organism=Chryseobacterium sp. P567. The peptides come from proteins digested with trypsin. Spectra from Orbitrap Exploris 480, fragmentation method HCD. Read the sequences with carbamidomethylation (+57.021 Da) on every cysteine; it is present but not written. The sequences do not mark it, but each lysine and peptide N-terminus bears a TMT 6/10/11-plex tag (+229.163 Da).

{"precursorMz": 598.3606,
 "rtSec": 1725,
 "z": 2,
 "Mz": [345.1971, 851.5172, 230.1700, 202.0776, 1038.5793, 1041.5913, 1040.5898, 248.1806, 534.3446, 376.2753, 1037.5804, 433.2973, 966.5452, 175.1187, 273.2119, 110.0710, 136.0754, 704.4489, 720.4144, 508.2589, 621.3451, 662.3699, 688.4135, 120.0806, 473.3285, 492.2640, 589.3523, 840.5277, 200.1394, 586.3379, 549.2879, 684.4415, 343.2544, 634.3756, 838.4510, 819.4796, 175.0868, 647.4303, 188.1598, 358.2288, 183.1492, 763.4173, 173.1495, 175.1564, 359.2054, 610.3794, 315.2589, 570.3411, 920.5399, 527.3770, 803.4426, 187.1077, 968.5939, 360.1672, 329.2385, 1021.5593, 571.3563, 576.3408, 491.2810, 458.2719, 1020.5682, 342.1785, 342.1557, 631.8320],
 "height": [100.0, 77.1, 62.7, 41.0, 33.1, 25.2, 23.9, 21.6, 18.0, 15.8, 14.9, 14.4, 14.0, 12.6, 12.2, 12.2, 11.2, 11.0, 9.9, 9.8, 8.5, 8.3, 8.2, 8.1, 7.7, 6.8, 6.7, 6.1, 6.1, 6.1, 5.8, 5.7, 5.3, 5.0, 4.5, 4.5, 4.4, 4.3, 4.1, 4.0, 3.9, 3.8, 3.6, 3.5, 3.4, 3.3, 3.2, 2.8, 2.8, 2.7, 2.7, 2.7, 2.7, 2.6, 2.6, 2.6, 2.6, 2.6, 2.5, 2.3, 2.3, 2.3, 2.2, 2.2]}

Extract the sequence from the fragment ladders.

Precursor record: m/z 598.3606 | charge 2+ | neutral mass 1194.707 Da.

The y-ion series, read from the C-terminus, with a start of 19.018 (water plus a proton):
y1 376.2753: +357.2575 = K(+229.16)
y2 433.2973: +57.0220 = G
y3 534.3446: +101.0473 = T
y4 647.4303: +113.0857 = L/I
y5 704.4489: +57.0186 = G
y6 851.5172: +147.0683 = F
Beyond the last y ion, up to the whole peptide (MH+): 344.20 = tentatively D, after taking off the terminal +229.16

Here is the b series, read from the N-terminus and starting from a proton (1.007):
b1 345.1971: +344.1898 = tentatively D, after taking off the terminal +229.16
b2 492.2640: +147.0669 = F
b3 549.2879: +57.0239 = G
b4 662.3699: +113.0820 = L/I
b5 763.4173: +101.0474 = T
Beyond the last b ion, up to the whole peptide (MH+, less water): 414.29 = perhaps G + K(+229.16) (order unknown)

That gives [gap 344.1898]FGLTGK; these steps do not settle the rest. L is written for L/I.

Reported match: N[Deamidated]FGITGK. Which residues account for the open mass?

- [TMT6plex]-N[Deamidated]: calculated 344.190, observed 344.1898
Peptide mass: 1194.701 Da (calculated).

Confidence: confident
Ion assignments: 120.0806 = F immonium, 230.1700 = cleaved tag, 345.1971 = b1+, 376.2753 = y1+, 433.2973 = y2+, 492.2640 = b2+, 534.3446 = y3+, 549.2879 = b3+, 589.3523 = precursor-H2O++, 634.3756 = a4+, 647.4303 = y4+, 662.3699 = b4+, 704.4489 = y5+, 763.4173 = b5+, 851.5172 = y6+